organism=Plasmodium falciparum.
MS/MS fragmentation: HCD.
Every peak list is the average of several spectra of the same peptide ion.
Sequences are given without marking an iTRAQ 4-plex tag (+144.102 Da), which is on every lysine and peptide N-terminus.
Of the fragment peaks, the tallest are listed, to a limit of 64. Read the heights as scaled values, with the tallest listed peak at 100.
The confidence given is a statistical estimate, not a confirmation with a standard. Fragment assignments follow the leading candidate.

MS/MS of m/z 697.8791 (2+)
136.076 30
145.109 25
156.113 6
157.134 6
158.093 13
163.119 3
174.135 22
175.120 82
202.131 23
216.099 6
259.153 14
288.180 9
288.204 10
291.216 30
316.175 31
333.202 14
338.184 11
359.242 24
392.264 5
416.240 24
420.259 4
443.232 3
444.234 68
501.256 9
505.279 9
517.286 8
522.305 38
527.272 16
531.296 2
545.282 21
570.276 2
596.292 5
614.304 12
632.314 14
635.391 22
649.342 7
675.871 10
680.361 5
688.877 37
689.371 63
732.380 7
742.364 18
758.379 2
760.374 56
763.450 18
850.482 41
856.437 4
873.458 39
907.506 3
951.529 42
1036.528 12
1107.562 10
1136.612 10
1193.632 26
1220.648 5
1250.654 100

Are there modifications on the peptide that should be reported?
No reportable modification.

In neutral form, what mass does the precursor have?
1393.744 Da, which is the difference m/z − 1.00728 multiplied by 2.

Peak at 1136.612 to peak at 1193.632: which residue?
Peak-to-peak difference 57.020; matches glycine (G), residue mass 57.021.

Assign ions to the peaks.
175.12 -> y1+ | 288.20 -> y2+ | 359.24 -> y3+ | 522.31 -> y4+ | 635.39 -> y5+ | 763.45 -> y6+ | 850.48 -> y7+ | 951.53 -> y8+ | 1136.61 -> y10+ | 1193.63 -> y11+ | 202.13 -> b1+ | 259.15 -> b2+ | 316.18 -> b3+ | 444.23 -> b4+ | 545.28 -> b5+ | 632.31 -> b6+ | 760.37 -> b7+ | 873.46 -> b8+ | 1036.53 -> b9+ | 1107.56 -> b10+ | 1220.65 -> b11+ | 158.09 -> y1-NH3+ | 505.28 -> y4-NH3+ | 531.30 -> y9-H2O++ | 527.27 -> b5-H2O+ | 614.30 -> b6-H2O+ | 742.36 -> b7-H2O+ | 856.44 -> b8-NH3+ | 174.14 -> a1+ | 288.18 -> a3+ | 416.24 -> a4+ | 517.29 -> a5+ | 732.38 -> a7+ | 688.88 -> parent-H2O++ | 689.37 -> parent-NH3++ | 216.10 -> int. SQ | 136.08 -> imm(Y) | 145.11 -> whole tag

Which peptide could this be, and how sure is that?
GGGQTSQIYAIR
Confidence in the match: high
Competing matches: none in contention

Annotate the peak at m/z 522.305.
m/z 522.305 is due to y4+, that is, the last 4 residues (YAIR), charge 1+.

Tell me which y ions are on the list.
y1, y2, y3, y4, y5, y6, y7, y8, y10 and y11.

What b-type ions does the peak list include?
b1, b2, b3, b4, b5, b6, b7, b8, b9, b10 and b11.